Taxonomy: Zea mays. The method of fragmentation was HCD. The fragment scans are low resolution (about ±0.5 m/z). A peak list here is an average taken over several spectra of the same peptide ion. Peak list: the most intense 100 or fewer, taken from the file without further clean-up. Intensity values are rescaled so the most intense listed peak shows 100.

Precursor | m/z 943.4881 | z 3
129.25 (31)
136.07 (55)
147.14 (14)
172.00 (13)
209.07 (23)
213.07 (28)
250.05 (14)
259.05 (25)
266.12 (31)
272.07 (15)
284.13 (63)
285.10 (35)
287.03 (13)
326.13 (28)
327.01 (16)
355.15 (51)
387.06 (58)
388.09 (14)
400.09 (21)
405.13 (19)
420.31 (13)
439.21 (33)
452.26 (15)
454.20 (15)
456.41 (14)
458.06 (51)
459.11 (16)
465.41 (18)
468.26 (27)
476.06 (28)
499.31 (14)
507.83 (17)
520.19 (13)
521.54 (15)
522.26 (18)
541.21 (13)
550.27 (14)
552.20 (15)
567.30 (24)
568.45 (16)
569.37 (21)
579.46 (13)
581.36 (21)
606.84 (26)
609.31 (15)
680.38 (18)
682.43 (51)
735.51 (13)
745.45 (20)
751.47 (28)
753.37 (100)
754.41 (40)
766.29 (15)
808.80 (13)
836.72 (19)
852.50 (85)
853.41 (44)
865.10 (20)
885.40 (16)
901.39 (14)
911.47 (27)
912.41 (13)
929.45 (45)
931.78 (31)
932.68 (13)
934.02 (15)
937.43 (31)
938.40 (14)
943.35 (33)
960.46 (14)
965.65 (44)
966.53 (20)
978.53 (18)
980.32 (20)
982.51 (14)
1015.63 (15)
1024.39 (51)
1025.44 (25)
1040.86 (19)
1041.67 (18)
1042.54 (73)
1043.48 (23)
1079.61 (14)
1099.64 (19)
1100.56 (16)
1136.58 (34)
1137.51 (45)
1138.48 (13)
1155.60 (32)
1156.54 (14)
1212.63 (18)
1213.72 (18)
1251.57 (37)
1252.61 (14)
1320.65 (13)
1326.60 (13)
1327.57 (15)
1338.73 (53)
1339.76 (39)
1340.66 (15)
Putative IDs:
  EM(ox)QAKPDLIIGNYSDGN(deam)LVATLLAHK (prob. 70%)
  EM(ox)QAKPDLIIGN(deam)YSDGNLVATLLAHK (prob. 25%)
Organism: Zea mays
Marked peaks, assuming the first:
147.14: y1
284.13: y2
355.15: y3
468.26: y4
581.36: y5
682.43: y6
753.37: y7
852.50: y8
965.65: y9
1137.51: y11
405.13: b3
929.45: b8
465.41: b8^2
1042.54: b9
1155.60: b10
606.84: b11^2
1326.60: b12
745.45: b13^2
266.12: y2-H2O
259.05: b2-H2O
901.39: a8
569.37: y11^2 or b10-H2O^2
808.80: y15^2 or y23^3
1212.63: b11 or y23^2
937.43: precursor-H2O^3
136.07: imm. Y
754.41: y7 13C
853.41: y8 13C
966.53: y9 13C
1043.48: b9 13C
1138.48: y11 13C
1156.54: b10 13C